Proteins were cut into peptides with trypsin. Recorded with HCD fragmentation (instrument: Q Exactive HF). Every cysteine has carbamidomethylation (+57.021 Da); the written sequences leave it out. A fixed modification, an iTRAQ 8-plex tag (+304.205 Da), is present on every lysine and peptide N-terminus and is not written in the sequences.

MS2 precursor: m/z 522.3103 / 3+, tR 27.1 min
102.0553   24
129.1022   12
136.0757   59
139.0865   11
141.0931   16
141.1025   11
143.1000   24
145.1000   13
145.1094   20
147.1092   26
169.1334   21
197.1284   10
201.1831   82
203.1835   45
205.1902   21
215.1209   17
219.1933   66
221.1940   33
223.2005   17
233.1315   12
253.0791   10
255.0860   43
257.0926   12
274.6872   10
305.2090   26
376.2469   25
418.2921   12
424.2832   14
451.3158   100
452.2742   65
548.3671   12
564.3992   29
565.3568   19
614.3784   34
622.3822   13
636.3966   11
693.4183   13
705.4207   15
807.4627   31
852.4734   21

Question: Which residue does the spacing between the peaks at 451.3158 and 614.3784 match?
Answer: With a residue mass of 163.0633, tyrosine (Y) matches the gap of 163.0626.

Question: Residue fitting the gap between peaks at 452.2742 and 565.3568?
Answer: The match is leucine or isoleucine (L/I): gap 113.0826, residue mass 113.0841.

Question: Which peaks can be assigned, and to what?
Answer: 451.3158 (y1) | 614.3784 (y2) | 452.2742 (b1) | 565.3568 (b2) | 622.3822 (b3) | 852.4734 (b5) | 705.4207 (b4-H2O) | 424.2832 (a1) | 102.0553 (E immonium) | 136.0757 (Y immonium) | 305.2090 (cleaved tag)

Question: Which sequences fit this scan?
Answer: FIGTEVYK 99%

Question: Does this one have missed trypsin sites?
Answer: No missed sites.

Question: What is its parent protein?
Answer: D-3-phosphoglycerate dehydrogenase (serA, B0JX04), residues 132 to 139.